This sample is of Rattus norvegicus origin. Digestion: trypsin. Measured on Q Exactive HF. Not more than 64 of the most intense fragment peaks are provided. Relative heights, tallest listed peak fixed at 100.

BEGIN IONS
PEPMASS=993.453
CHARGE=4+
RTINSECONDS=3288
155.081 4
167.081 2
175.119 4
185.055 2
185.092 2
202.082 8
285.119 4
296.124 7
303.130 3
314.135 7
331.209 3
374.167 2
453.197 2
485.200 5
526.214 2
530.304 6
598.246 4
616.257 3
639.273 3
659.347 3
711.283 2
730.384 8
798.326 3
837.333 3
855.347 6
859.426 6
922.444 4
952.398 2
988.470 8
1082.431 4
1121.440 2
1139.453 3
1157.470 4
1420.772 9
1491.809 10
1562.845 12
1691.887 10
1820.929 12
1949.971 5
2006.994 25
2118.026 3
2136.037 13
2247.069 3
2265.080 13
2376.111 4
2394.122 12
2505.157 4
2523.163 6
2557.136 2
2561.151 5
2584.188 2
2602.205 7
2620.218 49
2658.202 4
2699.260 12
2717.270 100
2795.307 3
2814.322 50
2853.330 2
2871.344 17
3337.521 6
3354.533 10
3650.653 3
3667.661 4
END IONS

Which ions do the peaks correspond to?
| m/z | ion |
|---|---|
| 175.119 | y1 +R |
| 331.209 | y3 +GV |
| 530.304 | y5 +AQ |
| 659.347 | y6 +E |
| 730.384 | y7 +A |
| 859.426 | y8 +E |
| 988.470 | y9 +E |
| 1420.772 | y10 +K[TMTpro] |
| 1491.809 | y11 +A |
| 1562.845 | y12 +A |
| 1691.887 | y13 +E |
| 1820.929 | y14 +E |
| 1949.971 | y15 +E |
| 2006.994 | y16 +G |
| 2136.037 | y17 +E |
| 2265.080 | y18 +E |
| 2394.122 | y19 +E |
| 2523.163 | y20 +E |
| 2620.218 | y21 +P |
| 2717.270 | y22 +P |
| 2814.322 | y23 +P |
| 2871.344 | y24 +G |
| 202.082 | b2 +NS |
| 303.130 | b3 +T |
| 616.257 | b6 +PSE |
| 1157.470 | b12 |
| 2118.026 | y17-H2O |
| 2247.069 | y18-H2O |
| 2376.111 | y19-H2O |
| 2505.157 | y20-H2O |
| 2602.205 | y21-H2O |
| 2699.260 | y22-H2O |
| 2853.330 | y24-H2O |
| 3337.521 | y29-H2O |
| 3650.653 | y32-H2O |
| 185.055 | b2-NH3 |
| 285.119 | b3-H2O |
| 598.246 | b6-H2O |
| 1082.431 | b11-H2O |
| 1139.453 | b12-H2O |
| 155.081 | GP internal |
| 167.081 | PS-H2O internal |
| 185.092 | PS internal |
| 296.124 | PSE-H2O internal |
| 314.135 | PSE internal |
| 453.197 | PPEE internal |
| 485.200 | PDSGQ internal |
| 526.214 | PSEPD internal |
| 711.283 | PPEEEE internal |

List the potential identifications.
{"NSTPSEPDSGQGPPPEEEEGEEEAAK[TMTpro]EEAEAQGVR": "firm"}